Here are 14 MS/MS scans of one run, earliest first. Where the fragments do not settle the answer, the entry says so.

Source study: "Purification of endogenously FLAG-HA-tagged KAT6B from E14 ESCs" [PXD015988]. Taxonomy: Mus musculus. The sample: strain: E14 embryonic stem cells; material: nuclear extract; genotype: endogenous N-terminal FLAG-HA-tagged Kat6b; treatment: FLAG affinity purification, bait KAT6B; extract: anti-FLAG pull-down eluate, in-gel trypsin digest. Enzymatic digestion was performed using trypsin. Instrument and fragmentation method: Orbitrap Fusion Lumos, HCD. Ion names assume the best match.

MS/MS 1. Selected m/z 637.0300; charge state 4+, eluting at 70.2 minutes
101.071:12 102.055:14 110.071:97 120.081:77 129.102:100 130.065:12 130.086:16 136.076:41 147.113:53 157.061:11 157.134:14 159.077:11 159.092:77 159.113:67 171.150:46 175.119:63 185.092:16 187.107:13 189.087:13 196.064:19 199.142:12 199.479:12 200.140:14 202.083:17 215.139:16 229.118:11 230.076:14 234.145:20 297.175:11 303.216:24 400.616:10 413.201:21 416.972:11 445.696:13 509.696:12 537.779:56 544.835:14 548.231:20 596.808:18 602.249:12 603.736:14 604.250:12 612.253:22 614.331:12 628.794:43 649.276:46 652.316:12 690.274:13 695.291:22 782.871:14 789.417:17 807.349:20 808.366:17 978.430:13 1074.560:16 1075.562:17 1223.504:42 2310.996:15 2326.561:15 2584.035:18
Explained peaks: {"175.119": "y_1", "548.231": "y_4", "649.276": "y_5", "807.349": "y_7", "230.076": "b_2", "1223.504": "b_11", "612.253": "b_11^2+", "445.696": "y_8-18^2+", "603.736": "b_11-17^2+", "695.291": "b_13-18^2+", "202.083": "a_2", "413.201": "PSLD internal", "102.055": "immonium E", "110.071": "immonium H", "120.081": "immonium F"}
Candidates:
- DNGEFSHHDLAPSLDTGTTEEDR with an M+2 precursor, probability 0.90
Elemental formula: C104H155N31O44
Share of listed intensity explained: 33%
Protein match: Nuclear pore complex protein Nup107 (Nup107, Q8BH74)

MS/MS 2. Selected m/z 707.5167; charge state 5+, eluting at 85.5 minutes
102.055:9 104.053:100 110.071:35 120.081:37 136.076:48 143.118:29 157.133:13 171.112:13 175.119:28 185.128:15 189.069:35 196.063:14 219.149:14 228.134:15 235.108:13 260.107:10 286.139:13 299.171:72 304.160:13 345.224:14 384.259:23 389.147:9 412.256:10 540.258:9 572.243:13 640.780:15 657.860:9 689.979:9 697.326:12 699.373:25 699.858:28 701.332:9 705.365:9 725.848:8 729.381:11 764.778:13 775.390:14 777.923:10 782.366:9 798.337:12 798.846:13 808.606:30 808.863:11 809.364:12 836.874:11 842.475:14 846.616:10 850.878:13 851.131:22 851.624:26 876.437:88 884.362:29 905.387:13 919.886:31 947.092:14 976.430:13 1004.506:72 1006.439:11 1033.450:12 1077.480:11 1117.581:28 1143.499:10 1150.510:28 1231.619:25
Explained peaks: {"175.119": "y_1", "304.160": "y_2", "905.387": "y_7", "1006.439": "y_8", "1143.499": "y_9", "572.243": "y_9^2+", "640.780": "y_10^2+", "798.337": "y_13^2+", "884.362": "y_15^2+", "919.886": "y_16^2+", "976.430": "y_17^2+", "1150.510": "y_20^2+", "947.092": "y_25^3+", "1077.480": "y_28^3+", "189.069": "b_2", "1033.450": "b_19^2+", "286.139": "GID internal", "299.171": "NLA internal", "102.055": "immonium E", "104.053": "immonium M", "110.071": "immonium H", "120.081": "immonium F", "798.846": "y_13^2+ 13C"}
Candidates:
- MGIDFETGMHIPHNLAGDEVSHHTEDVEEER with an M+2 precursor, probability 0.99
Elemental formula: C148H223N43O54S2
Share of listed intensity explained: 42%
Protein match: Peregrin (Brpf1, B2RRD7)

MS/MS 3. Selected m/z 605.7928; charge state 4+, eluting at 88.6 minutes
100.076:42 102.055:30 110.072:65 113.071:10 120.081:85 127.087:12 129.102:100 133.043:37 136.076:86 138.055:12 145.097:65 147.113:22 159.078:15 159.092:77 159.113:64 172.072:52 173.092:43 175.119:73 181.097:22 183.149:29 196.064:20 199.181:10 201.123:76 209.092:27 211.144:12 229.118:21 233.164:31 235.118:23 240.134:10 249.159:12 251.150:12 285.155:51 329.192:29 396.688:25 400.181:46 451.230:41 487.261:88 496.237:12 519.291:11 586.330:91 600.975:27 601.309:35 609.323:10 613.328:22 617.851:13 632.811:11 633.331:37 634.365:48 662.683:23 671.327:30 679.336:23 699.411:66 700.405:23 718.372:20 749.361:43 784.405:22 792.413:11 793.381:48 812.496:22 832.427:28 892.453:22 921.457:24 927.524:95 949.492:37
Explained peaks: {"175.119": "y_1", "671.327": "y_5", "784.405": "y_6", "921.457": "y_7", "718.372": "y_12^2+", "832.427": "y_14^2+", "600.975": "y_15^3+", "949.492": "y_16^2+", "633.331": "y_16^3+", "749.361": "y_19^3+", "173.092": "b_2", "892.453": "y_15-17^2+", "145.097": "a_2", "110.072": "immonium H", "133.043": "immonium C(cam)", "601.309": "y_15^3+ 13C"}
Candidates:
- ATGMC[Carbamidomethyl]PHDIATTLQHLHMIDR with an M+2 precursor, probability 0.90
Elemental formula: C101H164N32O31S3
Share of listed intensity explained: 26%
Protein match: Histone acetyltransferase KAT6B (Kat6b, Q8BRB7)

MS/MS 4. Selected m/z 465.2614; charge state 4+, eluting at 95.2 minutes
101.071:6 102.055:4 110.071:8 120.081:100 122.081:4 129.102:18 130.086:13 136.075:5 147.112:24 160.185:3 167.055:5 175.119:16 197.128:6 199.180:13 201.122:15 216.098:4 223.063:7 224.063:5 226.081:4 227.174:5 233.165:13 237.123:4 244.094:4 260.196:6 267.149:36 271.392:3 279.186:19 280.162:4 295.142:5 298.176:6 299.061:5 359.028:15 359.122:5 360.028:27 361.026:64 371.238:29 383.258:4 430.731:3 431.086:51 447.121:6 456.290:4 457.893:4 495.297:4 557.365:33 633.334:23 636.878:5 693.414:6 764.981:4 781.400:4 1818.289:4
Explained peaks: {"147.112": "y_1", "260.196": "y_2", "557.365": "y_5", "279.186": "y_5^2+", "636.878": "y_11^2+", "693.414": "y_12^2+", "244.094": "b_2", "359.122": "b_3", "129.102": "y_1-18", "130.086": "y_1-17", "226.081": "b_2-18", "216.098": "a_2", "101.071": "immonium Q", "102.055": "immonium E", "110.071": "immonium H"}
Candidates:
- NEDIISHLHQIPSLLK with an M+1 precursor, probability 0.90
Elemental formula: C83H137N23O25
Share of listed intensity explained: 24%
Protein match: Protein TASOR 2 (Tasor2, Q5DTT3)

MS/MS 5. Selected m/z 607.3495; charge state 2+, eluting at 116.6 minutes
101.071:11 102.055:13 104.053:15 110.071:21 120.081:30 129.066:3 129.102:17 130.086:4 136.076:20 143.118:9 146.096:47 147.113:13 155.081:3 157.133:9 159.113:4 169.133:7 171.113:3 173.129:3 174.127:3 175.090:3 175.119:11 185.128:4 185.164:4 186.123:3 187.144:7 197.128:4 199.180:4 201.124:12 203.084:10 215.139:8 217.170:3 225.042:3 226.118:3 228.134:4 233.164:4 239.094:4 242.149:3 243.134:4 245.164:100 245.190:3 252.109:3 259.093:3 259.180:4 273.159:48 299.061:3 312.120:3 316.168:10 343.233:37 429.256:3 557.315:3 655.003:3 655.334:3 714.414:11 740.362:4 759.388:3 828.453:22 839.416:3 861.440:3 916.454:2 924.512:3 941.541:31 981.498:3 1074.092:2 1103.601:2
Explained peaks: {"147.113": "y_1", "343.233": "y_3", "714.414": "y_7", "828.453": "y_8", "941.541": "y_9", "273.159": "b_2", "129.102": "y_1-18", "130.086": "y_1-17", "924.512": "y_9-17", "245.164": "a_2", "169.133": "PV-28 internal", "173.129": "SL-28 internal", "197.128": "PV internal", "201.124": "SL internal", "228.134": "LN internal", "120.081": "immonium F"}
Candidates:
- [Delta:H(2)C(2)]-VFLNGNSLPVK, probability 0.85
Share of listed intensity explained: 53%
Protein match: DNA topoisomerase 2-alpha (Top2a, Q01320)

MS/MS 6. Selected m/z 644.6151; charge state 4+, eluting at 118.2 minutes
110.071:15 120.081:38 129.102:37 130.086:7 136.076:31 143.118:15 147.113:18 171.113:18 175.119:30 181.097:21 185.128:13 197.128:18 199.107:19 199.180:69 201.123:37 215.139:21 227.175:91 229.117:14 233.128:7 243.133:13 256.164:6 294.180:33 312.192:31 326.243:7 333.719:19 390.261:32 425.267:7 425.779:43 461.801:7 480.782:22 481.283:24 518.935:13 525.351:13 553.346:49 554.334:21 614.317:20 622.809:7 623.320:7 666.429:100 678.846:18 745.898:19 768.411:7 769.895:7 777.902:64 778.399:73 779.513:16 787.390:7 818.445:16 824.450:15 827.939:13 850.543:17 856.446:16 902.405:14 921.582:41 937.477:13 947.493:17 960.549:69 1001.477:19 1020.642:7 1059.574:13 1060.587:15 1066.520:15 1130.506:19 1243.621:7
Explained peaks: {"175.119": "y_1", "425.267": "y_3", "787.390": "y_6", "902.405": "y_7", "1001.477": "y_8", "1130.506": "y_9", "1243.621": "y_10", "678.846": "y_11^2+", "777.902": "y_13^2+", "518.935": "y_13^3+", "553.346": "b_5", "666.429": "b_6", "333.719": "b_6^2+", "779.513": "b_7", "390.261": "b_7^2+", "850.543": "b_8", "425.779": "b_8^2+", "921.582": "b_9", "1020.642": "b_10", "623.320": "y_5-17", "937.477": "y_8-64", "1066.520": "y_9-64", "745.898": "y_13-64^2+", "818.445": "y_14-18^2+", "525.351": "a_5", "256.164": "LAA internal", "294.180": "PTL-18 internal", "312.192": "PTL internal", "326.243": "VLL internal", "110.071": "immonium H", "778.399": "y_13^2+ 13C"}
Candidates:
- RLPSVLLAAVPTLLEVDM[Oxidation]SQHLR with an M+1 precursor, probability 0.99
Elemental formula: C114H196N32O33S
Share of listed intensity explained: 50%
Protein match: URB2 ribosome biogenesis 2 homolog (S. cerevisiae) (Urb2, E9Q7L1)

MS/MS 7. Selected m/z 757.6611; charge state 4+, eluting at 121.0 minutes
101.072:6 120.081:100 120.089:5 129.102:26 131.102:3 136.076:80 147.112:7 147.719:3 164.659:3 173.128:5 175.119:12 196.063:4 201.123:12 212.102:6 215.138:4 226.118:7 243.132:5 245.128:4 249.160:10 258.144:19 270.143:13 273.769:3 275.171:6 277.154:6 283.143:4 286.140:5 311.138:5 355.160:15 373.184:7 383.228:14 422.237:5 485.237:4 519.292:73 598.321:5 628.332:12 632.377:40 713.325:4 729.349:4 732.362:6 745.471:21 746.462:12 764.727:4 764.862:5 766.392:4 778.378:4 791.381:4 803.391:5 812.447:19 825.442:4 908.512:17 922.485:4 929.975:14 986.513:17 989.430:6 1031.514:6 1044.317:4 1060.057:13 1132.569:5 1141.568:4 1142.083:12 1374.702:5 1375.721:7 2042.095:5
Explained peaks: {"147.112": "y_1", "275.171": "y_2", "422.237": "y_3", "519.292": "y_4", "632.377": "y_5", "745.471": "y_6", "908.512": "y_7", "1374.702": "b_12", "929.975": "b_17^2+", "986.513": "b_18^2+", "1060.057": "b_19^2+", "1141.568": "b_20^2+", "129.102": "y_1-18", "258.144": "y_2-17", "1132.569": "b_20-18^2+", "215.138": "EI-28 internal", "243.132": "EI internal", "245.128": "PF internal", "249.160": "YI-28 internal", "277.154": "YI internal", "283.143": "FY-28 internal", "311.138": "FY internal", "373.184": "PFQ internal", "101.072": "immonium Q", "120.081": "immonium F", "136.076": "immonium Y"}
Candidates:
- LKTFTANQIDEIKDPSGLFYILPFQK with an M+1 precursor, probability 0.90
Elemental formula: C143H220N32O40
Share of listed intensity explained: 67%
Protein match: Actin-related protein 6 (Actr6, Q9D864)

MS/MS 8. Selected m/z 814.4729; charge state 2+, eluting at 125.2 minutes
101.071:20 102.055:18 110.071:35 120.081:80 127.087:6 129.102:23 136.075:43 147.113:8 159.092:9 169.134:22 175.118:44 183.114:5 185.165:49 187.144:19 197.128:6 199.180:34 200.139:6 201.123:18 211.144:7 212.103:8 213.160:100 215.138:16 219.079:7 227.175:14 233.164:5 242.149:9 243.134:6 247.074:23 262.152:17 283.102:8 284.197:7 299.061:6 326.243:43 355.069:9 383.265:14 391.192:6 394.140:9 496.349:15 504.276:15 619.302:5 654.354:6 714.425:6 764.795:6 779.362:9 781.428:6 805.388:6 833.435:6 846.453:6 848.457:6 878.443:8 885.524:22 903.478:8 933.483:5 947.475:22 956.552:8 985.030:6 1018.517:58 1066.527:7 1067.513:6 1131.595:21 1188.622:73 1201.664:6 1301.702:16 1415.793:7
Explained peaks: {"175.118": "y_1", "391.192": "y_3", "504.276": "y_4", "619.302": "y_5", "833.435": "y_7", "947.475": "y_8", "1018.517": "y_9", "1131.595": "y_10", "1188.622": "y_11", "1301.702": "y_12", "213.160": "b_2", "326.243": "b_3", "496.349": "b_5", "185.165": "a_2", "187.144": "TL-28 internal", "197.128": "TL-18 internal", "199.180": "LI-28 internal", "215.138": "TL internal", "227.175": "LI internal", "242.149": "GIA internal", "284.197": "LIG internal", "383.265": "VLIG internal"}
Candidates:
- LVLIGIANTLDLTDR with an M+1 precursor, probability 0.99
Elemental formula: C72H127N19O23
Share of listed intensity explained: 53%
Protein match: Cell division control protein 6 homolog (Cdc6, O89033)

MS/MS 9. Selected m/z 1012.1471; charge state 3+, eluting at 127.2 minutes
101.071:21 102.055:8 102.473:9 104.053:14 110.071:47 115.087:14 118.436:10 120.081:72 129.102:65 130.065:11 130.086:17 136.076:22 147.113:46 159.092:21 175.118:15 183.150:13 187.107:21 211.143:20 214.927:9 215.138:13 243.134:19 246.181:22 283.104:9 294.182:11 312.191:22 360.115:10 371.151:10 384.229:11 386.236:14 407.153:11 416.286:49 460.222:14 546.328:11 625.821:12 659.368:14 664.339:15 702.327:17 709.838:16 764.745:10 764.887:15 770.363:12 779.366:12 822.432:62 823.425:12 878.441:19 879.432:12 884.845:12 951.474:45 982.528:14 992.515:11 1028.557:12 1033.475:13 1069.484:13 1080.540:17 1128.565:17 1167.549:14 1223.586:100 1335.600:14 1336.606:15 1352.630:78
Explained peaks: {"147.113": "y_1", "246.181": "y_2", "416.286": "y_4", "659.368": "y_6", "822.432": "y_7", "951.474": "y_8", "1223.586": "y_11", "1352.630": "y_12", "129.102": "y_1-18", "130.086": "y_1-17", "1335.600": "y_12-17", "702.327": "b_5-18", "709.838": "b_12-18^2+", "102.055": "a_1", "183.150": "PL-28 internal", "211.143": "PL internal", "215.138": "LT internal", "243.134": "IE internal", "294.182": "PLT-18 internal", "312.191": "PLT internal", "407.153": "EYN internal", "101.071": "immonium Q", "104.053": "immonium M", "120.081": "immonium F", "136.076": "immonium Y", "159.092": "immonium W", "1336.606": "y_12-17 13C"}
Candidates:
- EFKEWFSNPLTGMIEGSQEYNEGLVK with an M+2 precursor, probability 0.75
- EFKEWFSN[Deamidated]PLTGMIEGSQEYNEGLVK with an M+1 precursor, probability 0.15
A deamidated peptide is hard to tell from a heavier isotope of the unmodified one.

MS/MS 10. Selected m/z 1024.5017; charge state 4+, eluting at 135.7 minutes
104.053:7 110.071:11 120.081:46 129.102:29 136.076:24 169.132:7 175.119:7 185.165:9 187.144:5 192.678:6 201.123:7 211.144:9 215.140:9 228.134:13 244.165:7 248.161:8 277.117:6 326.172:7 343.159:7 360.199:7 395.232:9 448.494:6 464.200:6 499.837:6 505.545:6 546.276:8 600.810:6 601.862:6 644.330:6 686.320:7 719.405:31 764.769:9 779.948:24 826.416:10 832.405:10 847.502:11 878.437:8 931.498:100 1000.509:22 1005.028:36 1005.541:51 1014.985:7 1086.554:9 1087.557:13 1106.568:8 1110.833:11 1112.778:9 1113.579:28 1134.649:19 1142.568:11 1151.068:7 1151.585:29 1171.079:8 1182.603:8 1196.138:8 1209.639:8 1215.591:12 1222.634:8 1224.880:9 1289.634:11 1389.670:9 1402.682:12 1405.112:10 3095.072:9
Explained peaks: {"248.161": "y_2", "395.232": "y_3", "719.405": "y_7", "360.199": "y_7^2+", "847.502": "y_8", "1134.649": "y_11", "826.416": "y_16^2+", "931.498": "y_18^2+", "1005.028": "y_19^2+", "1086.554": "y_20^2+", "1151.068": "y_21^2+", "1215.591": "y_22^2+", "1000.509": "b_8", "1113.579": "b_9", "600.810": "b_10^2+", "1402.682": "b_12", "832.405": "b_14^2+", "129.102": "y_1-18", "1142.568": "y_21-17^2+", "1182.603": "b_10-18", "201.123": "LS internal", "211.144": "PL internal", "228.134": "GAV internal", "277.117": "FE internal", "104.053": "immonium M", "120.081": "immonium F", "136.076": "immonium Y"}
Candidates:
- KC[Carbamidomethyl]LIDQELLSMANFEEYFPLDSDTVSTVKPGAVFTK with an M+2 precursor, probability 0.55
- KC[Carbamidomethyl]LIDQELLSMAN[Deamidated]FEEYFPLDSDTVSTVKPGAVFTK with an M+1 precursor, probability 0.30
A deamidated peptide is hard to tell from a heavier isotope of the unmodified one.
Protein match: DNA mismatch repair protein Msh6 (Msh6, P54276)

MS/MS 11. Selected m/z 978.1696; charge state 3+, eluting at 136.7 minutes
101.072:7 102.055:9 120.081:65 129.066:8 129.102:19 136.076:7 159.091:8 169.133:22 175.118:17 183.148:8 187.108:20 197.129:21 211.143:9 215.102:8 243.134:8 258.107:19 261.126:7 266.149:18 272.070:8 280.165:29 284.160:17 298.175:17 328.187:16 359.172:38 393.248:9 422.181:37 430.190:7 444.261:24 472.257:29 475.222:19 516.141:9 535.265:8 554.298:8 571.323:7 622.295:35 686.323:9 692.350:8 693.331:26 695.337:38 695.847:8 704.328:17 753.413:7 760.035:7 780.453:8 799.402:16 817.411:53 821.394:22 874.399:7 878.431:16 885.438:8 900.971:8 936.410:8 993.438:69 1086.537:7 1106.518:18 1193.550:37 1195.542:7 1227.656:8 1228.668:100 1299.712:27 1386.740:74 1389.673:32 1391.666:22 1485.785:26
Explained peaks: {"175.118": "y_1", "422.181": "y_3", "535.265": "y_4", "622.295": "y_5", "693.331": "y_6", "821.394": "y_7", "936.410": "y_8", "993.438": "y_9", "1106.518": "y_10", "1193.550": "y_11", "1389.673": "y_13", "695.337": "y_13^2+", "874.399": "b_9-18", "266.149": "PVS-18 internal", "280.165": "PLS-18 internal", "284.160": "PVS internal", "298.175": "PLS internal", "328.187": "DVL internal", "101.072": "immonium Q"}
Candidates:
- ASSSDVLMTQIPLSLPVSLGDQASISC[Carbamidomethyl]R, probability 0.90
Elemental formula: C123H210N34O44S2
Share of listed intensity explained: 36%
Protein match: Light chain kappa (Igk, A0A125T906)

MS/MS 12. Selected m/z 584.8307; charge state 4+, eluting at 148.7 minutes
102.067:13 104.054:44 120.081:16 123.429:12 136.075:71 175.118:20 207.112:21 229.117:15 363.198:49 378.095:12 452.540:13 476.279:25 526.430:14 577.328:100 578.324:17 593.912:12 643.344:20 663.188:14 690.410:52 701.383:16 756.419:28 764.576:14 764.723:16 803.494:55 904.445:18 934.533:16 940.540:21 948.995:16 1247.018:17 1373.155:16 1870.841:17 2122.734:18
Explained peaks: {"175.118": "y_1", "363.198": "y_3", "476.279": "y_4", "577.328": "y_5", "690.410": "y_6", "803.494": "y_7", "934.533": "y_8", "756.419": "b_7", "940.540": "b_9", "701.383": "b_13^2+", "229.117": "DL internal", "104.054": "immonium M", "136.075": "immonium Y"}
Candidates:
- ATNKDLLLAYANLMLLTLSTR with an M+1 precursor, probability 0.99
Elemental formula: C104H179N27O31S
Share of listed intensity explained: 63%
Protein match: E3 SUMO-protein ligase RanBP2 (Ranbp2, Q9ERU9)

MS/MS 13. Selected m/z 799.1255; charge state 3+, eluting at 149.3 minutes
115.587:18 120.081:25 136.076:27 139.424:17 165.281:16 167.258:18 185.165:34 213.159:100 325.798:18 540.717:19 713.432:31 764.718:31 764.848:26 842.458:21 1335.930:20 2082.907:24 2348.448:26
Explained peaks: {"713.432": "y_6", "842.458": "y_7", "213.159": "b_2", "185.165": "a_2", "120.081": "immonium F"}
Candidates:
- VLLPEGGITAIVEFLEPLEARK with an M+1 precursor, probability 0.60

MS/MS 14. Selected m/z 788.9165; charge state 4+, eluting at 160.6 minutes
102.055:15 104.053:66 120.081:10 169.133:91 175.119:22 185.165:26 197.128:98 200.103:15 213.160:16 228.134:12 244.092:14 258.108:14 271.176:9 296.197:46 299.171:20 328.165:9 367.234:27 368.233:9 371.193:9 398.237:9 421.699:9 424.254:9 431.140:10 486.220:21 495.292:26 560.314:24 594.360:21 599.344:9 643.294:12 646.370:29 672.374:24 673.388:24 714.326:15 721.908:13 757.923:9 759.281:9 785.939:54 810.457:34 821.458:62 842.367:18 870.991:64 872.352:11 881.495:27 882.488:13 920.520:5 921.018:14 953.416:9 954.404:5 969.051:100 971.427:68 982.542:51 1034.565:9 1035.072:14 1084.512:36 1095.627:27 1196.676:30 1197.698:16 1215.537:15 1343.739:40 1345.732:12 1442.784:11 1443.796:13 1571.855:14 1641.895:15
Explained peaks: {"175.119": "y_1", "560.314": "y_5", "810.457": "y_7", "881.495": "y_8", "982.542": "y_9", "1095.627": "y_10", "1196.676": "y_11", "1343.739": "y_12", "672.374": "y_12^2+", "721.908": "y_13^2+", "785.939": "y_15^2+", "1641.895": "y_16", "821.458": "y_16^2+", "870.991": "y_17^2+", "920.520": "y_18^2+", "969.051": "y_19^2+", "646.370": "y_19^3+", "1034.565": "y_20^2+", "213.160": "b_2", "643.294": "b_6", "714.326": "b_7", "971.427": "b_9", "1084.512": "b_10", "953.416": "b_9-18", "954.404": "b_9-17", "185.165": "a_2", "169.133": "PV-28 internal", "197.128": "PV internal", "200.103": "AQ internal", "228.134": "VAG internal", "258.108": "QE internal", "296.197": "PVV internal", "299.171": "QAV internal", "367.234": "PVVA internal", "371.193": "QEL internal", "424.254": "PVVAG internal", "431.140": "DDEA internal", "495.292": "PVVAGA internal", "102.055": "immonium E", "104.053": "immonium M", "120.081": "immonium F", "921.018": "y_18^2+ 13C", "1035.072": "y_20^2+ 13C"}
Candidates:
- VLDDEAAQELMPVVAGAVFTLTAHLSQAVR with an M+1 precursor, probability 0.99
Elemental formula: C139H227N37O44S
Share of listed intensity explained: 83%
Protein match: MKIAA0225 protein (Nup205, Q6ZQG1)